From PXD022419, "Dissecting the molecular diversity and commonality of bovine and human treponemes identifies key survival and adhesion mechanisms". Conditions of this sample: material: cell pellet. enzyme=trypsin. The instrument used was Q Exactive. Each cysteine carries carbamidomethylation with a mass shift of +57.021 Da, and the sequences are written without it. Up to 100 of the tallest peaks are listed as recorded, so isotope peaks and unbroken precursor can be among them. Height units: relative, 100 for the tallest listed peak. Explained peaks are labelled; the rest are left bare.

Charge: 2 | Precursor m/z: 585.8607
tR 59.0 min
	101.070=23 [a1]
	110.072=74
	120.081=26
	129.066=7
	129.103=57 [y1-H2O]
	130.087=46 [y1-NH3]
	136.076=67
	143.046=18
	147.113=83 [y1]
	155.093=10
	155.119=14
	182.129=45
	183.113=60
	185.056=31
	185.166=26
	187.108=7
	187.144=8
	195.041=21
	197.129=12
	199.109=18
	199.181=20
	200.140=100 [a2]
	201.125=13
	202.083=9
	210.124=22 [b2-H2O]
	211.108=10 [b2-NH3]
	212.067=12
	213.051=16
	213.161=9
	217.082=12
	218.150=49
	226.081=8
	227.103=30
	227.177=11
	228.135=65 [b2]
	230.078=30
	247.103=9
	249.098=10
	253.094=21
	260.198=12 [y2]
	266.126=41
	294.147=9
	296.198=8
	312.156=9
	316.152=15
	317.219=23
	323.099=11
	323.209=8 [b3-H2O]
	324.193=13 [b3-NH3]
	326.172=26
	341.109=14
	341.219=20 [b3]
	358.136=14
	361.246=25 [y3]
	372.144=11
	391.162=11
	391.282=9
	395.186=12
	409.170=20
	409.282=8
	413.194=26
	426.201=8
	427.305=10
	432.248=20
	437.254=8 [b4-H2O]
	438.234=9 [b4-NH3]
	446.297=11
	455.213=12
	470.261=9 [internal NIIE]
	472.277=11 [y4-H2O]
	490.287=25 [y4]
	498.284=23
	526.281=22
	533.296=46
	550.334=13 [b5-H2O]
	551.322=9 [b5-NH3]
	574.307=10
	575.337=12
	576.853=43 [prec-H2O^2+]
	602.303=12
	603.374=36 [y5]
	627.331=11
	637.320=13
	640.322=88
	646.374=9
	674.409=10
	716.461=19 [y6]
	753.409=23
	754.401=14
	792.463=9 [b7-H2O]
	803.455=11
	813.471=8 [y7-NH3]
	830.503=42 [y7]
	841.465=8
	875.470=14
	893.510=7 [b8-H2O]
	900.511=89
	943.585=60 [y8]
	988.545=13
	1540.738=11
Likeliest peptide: QVLNIIETLK
Reliability: 99%
PTMs: none | Monoisotopic mass: 1169.7020 Da | Share of listed intensity explained: 35% | Bonds covered: 8 of 9 | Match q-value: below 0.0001 | Residues whose order the peaks leave open: Q1-V2
Likely also present: HQFINITPEVESLVK, charge 3, m/z 585.32; its peaks: 266.13 [b2], 413.19 [b3], 446.30 [y4], 526.28 [b4], 640.32 [b5], 674.41 [y6], 753.41 [b6], 803.46 [y7], 900.51 [y8]